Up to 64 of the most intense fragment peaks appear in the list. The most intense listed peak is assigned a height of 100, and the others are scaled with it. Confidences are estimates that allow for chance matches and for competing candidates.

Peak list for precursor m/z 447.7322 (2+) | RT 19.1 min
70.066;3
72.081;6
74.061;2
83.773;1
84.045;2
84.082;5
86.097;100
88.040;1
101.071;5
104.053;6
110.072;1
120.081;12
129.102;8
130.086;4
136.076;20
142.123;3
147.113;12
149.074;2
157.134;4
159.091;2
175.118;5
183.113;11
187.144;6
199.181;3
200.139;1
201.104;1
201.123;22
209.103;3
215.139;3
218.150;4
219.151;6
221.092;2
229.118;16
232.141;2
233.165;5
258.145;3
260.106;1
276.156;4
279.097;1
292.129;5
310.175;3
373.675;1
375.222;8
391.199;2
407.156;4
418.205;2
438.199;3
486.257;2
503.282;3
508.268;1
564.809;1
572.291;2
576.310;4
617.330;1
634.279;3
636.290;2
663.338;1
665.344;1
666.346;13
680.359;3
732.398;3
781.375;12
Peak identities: [(147.113, "y1 +K"), (276.156, "y2 +E"), (375.222, "y3 +V"), (503.282, "y4 +Q"), (666.346, "y5 +Y"), (781.375, "y6 +D"), (229.118, "b2 +LD"), (129.102, "y1-H2O"), (130.086, "y1-NH3"), (258.145, "y2-H2O"), (486.257, "y4-NH3"), (201.123, "a2"), (279.097, "int. DY"), (292.129, "int. YQ"), (391.199, "int. YQV"), (407.156, "int. DYQ"), (72.081, "immonium V"), (84.045, "immonium E-H2O"), (84.082, "immonium K-NH3"), (86.097, "immonium L/I"), (88.040, "immonium D"), (101.071, "immonium Q"), (136.076, "immonium Y")]
Peptide: LDYQVEK, very high
PTMs: none
Elemental formula: C40H63N9O14
Theoretical neutral mass: 893.4494 Da
Backbone bonds with an ion: 6 of 6
Observed mass: 893.450 Da

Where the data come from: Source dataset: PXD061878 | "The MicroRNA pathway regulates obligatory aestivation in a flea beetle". Biological source: Psylliodes chrysocephalus. Recorded for this sample: material: whole body, adult females (pool of 4). The peptides result from digestion with trypsin. The measurements used Q Exactive as the mass spectrometer and HCD for fragmentation.